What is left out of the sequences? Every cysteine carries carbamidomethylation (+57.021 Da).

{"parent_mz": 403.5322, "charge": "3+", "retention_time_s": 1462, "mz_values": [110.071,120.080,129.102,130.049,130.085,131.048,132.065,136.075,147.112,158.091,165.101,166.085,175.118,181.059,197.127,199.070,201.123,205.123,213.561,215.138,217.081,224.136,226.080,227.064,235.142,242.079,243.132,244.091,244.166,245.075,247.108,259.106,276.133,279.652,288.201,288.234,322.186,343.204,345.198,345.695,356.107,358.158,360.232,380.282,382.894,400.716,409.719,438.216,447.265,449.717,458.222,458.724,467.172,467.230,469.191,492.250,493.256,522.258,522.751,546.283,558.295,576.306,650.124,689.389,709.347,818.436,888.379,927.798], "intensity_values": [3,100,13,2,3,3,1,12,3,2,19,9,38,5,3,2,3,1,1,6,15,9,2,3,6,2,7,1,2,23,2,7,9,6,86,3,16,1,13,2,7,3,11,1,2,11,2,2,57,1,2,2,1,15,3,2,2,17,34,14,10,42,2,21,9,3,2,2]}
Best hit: FQDELESGKR - 99%
PTMs: none
Theoretical neutral mass: 1207.5833 Da
Share of listed intensity explained: 65%
Backbone bonds with an ion: 7 of 9
Order not fixed by the main ion series: F1-Q2, G8-K9
Peak labels: 120.08 (Imm-F) | 447.27 (y4) | 576.31 (y5) | 175.12 (y1) | 522.75 (y9-NH3(2+)) | 245.08 (int. DE) | 689.39 (y6) | 522.26 (y9-H2O(2+)) | 217.08 (int. ES) | 467.23 (y8(2+)) | 345.20 (y6(2+)) | 360.23 (y3) | 400.72 (y7-H2O(2+)) | 558.30 (y5-H2O) | 224.14 (y4(2+)) | 276.13 (b2) | 243.13 (int. EL) | 259.11 (b2-NH3) | 279.65 (y5-H2O(2+)) | 215.14 (int. EL-CO) | 358.16 (int. DEL) | 227.06 (int. DE-H2O) | 818.44 (y7) | 458.72 (y8-NH3(2+)) | 158.09 (y1-NH3) | 199.07 (int. ES-H2O) | 409.72 (y7(2+)) | 458.22 (y8-H2O(2+)) | 244.09 (int. QD) | 343.20 (y3-NH3)

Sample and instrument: This sample is of Homo sapiens origin. Proteolytic enzyme: trypsin. Fragmentation type: HCD.